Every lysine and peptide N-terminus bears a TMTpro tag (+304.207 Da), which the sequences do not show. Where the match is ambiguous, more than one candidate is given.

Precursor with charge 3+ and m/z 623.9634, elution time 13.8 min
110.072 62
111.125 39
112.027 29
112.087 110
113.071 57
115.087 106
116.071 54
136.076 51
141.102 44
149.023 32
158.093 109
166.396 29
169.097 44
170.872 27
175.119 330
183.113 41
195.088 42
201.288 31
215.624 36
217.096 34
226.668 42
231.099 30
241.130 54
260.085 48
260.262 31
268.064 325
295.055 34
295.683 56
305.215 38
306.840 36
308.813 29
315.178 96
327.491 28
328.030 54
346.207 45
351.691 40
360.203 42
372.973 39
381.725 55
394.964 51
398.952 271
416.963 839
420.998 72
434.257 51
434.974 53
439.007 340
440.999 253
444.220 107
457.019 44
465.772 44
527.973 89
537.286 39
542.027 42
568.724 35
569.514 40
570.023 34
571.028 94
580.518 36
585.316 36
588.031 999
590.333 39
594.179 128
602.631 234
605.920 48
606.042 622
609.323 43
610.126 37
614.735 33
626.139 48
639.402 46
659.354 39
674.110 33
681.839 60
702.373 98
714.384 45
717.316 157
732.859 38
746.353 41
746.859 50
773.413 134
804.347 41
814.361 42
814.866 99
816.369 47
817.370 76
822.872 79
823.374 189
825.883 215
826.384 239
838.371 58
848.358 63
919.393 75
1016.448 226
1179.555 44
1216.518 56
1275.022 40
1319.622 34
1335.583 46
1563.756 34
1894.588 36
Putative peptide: EREAPAMGSEEGM[+15.9949]R
How sure: moderate
Could also be: EREAPAM[+15.9949]GSEEGMR [very low]
Protein match: Mitotic deacetylase-associated SANT domain protein (MIDEAS, Q6PJG2); Species: Homo sapiens; Precursor neutral mass: 1868.868 Da
Marked peaks (best match):
175.119 y1
602.631 prec-64^3+
1016.448 y10-64
717.316 y7-64
773.413 b4-17
112.087 Imm-R-17
158.093 y1-17
444.220 y4-64
702.373 b3-17
315.178 y3-64
919.393 y9-64
848.358 y8-64
681.839 b10^2+
295.683 b2^2+
1216.518 y12-64
434.257 b1
746.859 b11^2+ isotope
360.203 b3^2+
746.353 b11^2+
351.691 b3-17^2+
305.215 cleaved tag

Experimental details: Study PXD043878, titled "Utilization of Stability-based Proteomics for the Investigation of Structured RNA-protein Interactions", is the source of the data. Species sampled: Homo sapiens. LNCaP nuclear lysates treated with RNA ligands; SPROX, TPP or triple helix pulldown; iFASP digestion, TMT 16-plex labelling, offline C18 cleanup; LC-MS/MS on Orbitrap Exploris 480. Recorded for this sample: strain: LNCaP; material: nuclear lysate. The digesting enzyme was trypsin. Instrument: Orbitrap Exploris 480, HCD.